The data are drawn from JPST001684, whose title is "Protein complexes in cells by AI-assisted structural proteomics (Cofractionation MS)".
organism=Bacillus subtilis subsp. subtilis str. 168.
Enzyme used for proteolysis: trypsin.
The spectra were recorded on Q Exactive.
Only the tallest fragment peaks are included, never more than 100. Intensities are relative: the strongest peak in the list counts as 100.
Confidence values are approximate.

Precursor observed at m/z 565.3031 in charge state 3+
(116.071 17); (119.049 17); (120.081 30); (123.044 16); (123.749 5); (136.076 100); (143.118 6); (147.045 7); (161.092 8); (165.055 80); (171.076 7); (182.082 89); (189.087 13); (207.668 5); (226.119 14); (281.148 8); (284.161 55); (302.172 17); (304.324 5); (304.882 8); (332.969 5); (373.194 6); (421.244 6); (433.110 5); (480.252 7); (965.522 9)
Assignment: STIFPQFIGHTIAVY (strong)
Modifications: none | From protein: Small ribosomal subunit protein uS19 (rpsS, P21476) | Location: 38-52 | Organism: Bacillus subtilis | Observed mass: 1692.887 Da
Annotated peaks:
mz,ion
120.081,imm(F)
136.076,imm(Y)
161.092,a2
171.076,b2-H2O
182.082,y1
189.087,b2
226.119,internal-PQ
281.148,y2
284.161,b3-H2O
302.172,b3